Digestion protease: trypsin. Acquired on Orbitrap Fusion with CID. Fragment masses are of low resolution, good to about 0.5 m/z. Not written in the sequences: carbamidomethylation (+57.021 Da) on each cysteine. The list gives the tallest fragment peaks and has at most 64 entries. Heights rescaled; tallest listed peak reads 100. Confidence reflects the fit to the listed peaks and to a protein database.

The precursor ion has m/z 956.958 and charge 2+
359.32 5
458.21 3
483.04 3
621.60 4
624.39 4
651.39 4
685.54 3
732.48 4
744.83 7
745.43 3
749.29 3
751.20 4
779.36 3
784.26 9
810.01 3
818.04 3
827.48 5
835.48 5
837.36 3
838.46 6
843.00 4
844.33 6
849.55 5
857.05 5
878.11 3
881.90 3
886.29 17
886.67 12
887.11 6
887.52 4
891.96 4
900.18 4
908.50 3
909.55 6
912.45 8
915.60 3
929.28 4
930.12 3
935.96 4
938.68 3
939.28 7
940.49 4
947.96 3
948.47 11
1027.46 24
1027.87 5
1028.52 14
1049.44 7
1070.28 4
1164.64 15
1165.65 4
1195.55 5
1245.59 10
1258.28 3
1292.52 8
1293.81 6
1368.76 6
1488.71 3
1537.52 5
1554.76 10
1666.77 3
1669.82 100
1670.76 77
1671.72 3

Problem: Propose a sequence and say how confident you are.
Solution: YFNPVGAHPSGQIGEDPK
Posterior probability: 0.99

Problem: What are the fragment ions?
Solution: 359.32 (y3); 732.48 (b7-NH3); 749.29 (b7); 886.29 (b8); 912.45 (y9-H2O); 947.96 (precursor-H2O++); 1027.46 (y10); 1164.64 (y11); 1165.65 (y11 isotope); 1292.52 (y13); 1368.76 (b13); 1488.71 (y15); 1554.76 (b15); 1669.82 (b16); 1670.76 (b16 isotope)

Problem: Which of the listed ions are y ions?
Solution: y3, y10, y11, y13 and y15.

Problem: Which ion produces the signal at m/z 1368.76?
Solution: The ion observed at m/z 1368.76 is b13. It represents the first 13 residues (YFNPVGAHPSGQI), charge 1+.